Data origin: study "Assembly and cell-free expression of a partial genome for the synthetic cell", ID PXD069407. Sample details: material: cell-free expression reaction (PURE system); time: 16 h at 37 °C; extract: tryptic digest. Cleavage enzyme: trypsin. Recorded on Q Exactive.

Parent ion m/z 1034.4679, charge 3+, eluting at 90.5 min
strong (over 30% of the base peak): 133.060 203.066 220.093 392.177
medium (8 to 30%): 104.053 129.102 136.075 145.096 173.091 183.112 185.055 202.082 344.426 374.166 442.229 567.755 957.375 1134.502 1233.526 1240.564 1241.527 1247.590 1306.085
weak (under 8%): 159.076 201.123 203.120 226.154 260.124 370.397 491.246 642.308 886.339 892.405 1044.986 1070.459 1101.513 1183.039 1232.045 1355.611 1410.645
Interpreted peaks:
mz,ion
133.060,y(1)
220.093,y(2)
392.177,y(4)
491.246,y(5)
226.154,b(2)
442.229,b(4)
642.308,b(6)
892.405,b(8)
1134.502,b(11)
567.755,b(11)(2+)
1247.590,b(12)
1410.645,b(13)
1101.513,b(20)(2+)
1183.039,b(21)(2+)
1240.564,b(22)(2+)
1306.085,b(23)(2+)
1355.611,b(24)(2+)
202.082,y(2)-H2O
203.066,y(2)-NH3
374.166,y(4)-H2O
1232.045,b(22)-NH3(2+)
145.096,TA-CO internal
159.076,AS internal
173.091,TA internal
183.112,VT-H2O internal
201.123,VT internal
260.124,TAS internal
104.053,imm(M)
136.075,imm(Y)
Proposed peptide: KPTDAESYGNAIYIANHQNNYDMVTASN
Estimated probability: 99%
Other contenders: -
Elemental formula: C132H197N37O48S | Error: -0.4 ppm | Explained intensity: 83% | Bond coverage: 14 of 27 | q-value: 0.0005 | Neutral mass: 3100.382 Da | Order not fixed by the main ion series: K1-P2, T3-D4, A5-E6, S7-Y8, G9-A11, I14-N20, T25-A26